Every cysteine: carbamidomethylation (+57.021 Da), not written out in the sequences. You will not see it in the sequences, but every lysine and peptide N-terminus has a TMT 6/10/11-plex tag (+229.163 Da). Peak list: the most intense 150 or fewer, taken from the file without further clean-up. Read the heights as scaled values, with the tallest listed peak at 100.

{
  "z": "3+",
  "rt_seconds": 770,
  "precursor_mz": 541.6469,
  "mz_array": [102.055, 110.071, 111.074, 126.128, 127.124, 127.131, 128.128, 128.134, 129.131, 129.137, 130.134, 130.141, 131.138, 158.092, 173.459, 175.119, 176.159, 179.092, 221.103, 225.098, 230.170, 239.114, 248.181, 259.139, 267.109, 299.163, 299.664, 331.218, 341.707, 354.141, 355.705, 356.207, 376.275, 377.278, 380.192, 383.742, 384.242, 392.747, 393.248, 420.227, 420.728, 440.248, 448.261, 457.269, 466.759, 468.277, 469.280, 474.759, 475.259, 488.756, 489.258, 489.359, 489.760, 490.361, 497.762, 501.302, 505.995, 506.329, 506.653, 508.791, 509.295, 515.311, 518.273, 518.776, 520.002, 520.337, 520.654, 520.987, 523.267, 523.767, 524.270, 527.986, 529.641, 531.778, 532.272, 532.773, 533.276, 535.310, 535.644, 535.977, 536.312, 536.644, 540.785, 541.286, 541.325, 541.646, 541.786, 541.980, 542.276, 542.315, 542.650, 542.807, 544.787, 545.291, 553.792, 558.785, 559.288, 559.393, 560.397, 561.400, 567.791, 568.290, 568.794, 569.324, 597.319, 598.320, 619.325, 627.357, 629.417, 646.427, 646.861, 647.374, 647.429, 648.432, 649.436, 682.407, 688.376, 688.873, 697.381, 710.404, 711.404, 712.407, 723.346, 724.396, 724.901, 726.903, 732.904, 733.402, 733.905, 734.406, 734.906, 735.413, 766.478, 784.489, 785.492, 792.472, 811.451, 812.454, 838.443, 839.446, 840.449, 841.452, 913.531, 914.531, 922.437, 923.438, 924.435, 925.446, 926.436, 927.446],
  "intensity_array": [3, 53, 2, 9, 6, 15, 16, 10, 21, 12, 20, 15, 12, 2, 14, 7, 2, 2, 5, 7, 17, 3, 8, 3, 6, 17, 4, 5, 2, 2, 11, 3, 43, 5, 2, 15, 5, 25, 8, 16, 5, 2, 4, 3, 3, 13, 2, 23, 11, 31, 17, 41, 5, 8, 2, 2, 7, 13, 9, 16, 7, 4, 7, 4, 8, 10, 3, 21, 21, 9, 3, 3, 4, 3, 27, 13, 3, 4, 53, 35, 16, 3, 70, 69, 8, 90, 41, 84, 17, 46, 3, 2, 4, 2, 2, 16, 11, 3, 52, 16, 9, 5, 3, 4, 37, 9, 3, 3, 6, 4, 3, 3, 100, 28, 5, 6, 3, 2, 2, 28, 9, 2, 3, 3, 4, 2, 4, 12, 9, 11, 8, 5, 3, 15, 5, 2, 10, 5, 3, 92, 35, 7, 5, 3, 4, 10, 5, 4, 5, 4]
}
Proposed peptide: THELEHSAIK
Match confidence: 99%
Alternative assignments: none
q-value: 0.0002
From protein: Phosphorylase b kinase regulatory subunit beta (PHKB, Q93100)
Location: 111-120
Taxon: Homo sapiens
Observed mass: 1621.919 Da
Order taken from the database: none
Peak assignments: 102.055 imm E, 110.071 imm H, 111.074 imm H 13C, 126.128 tag reporter, 127.124 tag reporter, 127.131 tag reporter, 128.128 tag reporter, 128.134 tag reporter, 129.131 tag reporter, 129.137 tag reporter, 130.134 tag reporter, 130.141 tag reporter, 131.138 tag reporter, 225.098 internal HS, 230.170 whole tag, 239.114 internal HE-CO, 267.109 internal HE, 299.163 b3²⁺, 299.664 b3²⁺ 13C, 331.218 b1, 354.141 internal EHS, 355.705 b4²⁺, 356.207 b4²⁺ 13C, 376.275 y1, 377.278 y1 13C, 380.192 internal HEL, 383.742 y5-H2O²⁺, 384.242 y5-H2O²⁺ 13C, 392.747 y5²⁺, 393.248 y5²⁺ 13C, 420.227 b5²⁺, 420.728 b5²⁺ 13C, 448.261 y6-H2O²⁺, 457.269 y6²⁺, 468.277 b2, 469.280 b2 13C, 488.756 b6²⁺, 489.258 b6²⁺ 13C, 489.359 y2, 489.760 b6²⁺ 13C2, 490.361 y2 13C, 523.267 b7-H2O²⁺, 523.767 b7-H2O²⁺ 13C, 524.270 b7-H2O²⁺ 13C2, 532.272 b7²⁺, 532.773 b7²⁺ 13C, 533.276 b7²⁺ 13C2, 535.644 precursor-H2O³⁺, 535.977 precursor-H2O³⁺ 13C, 536.312 precursor-H2O³⁺ 13C2, 536.644 precursor-H2O³⁺ 13C3, 541.646 precursor³⁺, 541.980 precursor³⁺ 13C, 542.315 precursor³⁺ 13C2, 542.650 precursor³⁺ 13C3, 558.785 b8-H2O²⁺, 559.288 b8-H2O²⁺ 13C, 560.397 y3, 561.400 y3 13C, 567.791 b8²⁺, 568.290 b8²⁺ 13C, 568.794 b8²⁺ 13C2, 569.324 a3, 597.319 b3, 598.320 b3 13C, 629.417 y4-H2O, 646.861 y9²⁺, 647.429 y4, 648.432 y4 13C, 649.436 y4 13C2, 682.407 a4, 710.404 b4, 711.404 b4 13C, 712.407 b4 13C2, 766.478 y5-H2O, 784.489 y5, 785.492 y5 13C, 811.451 a5, 812.454 a5 13C, 839.446 b5, 840.449 b5 13C, 841.452 b5 13C2, 913.531 y6, 914.531 y6 13C

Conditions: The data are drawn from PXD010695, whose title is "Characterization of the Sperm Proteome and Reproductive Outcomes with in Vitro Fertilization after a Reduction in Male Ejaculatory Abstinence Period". The sample derives from Homo sapiens. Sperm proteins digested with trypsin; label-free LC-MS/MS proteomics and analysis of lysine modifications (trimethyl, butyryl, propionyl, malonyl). Sample details: material: sperm from semen; clinical group: normal. Enzymatic digestion was performed using trypsin. The instrument in this experiment was Orbitrap Fusion; ions were fragmented by HCD.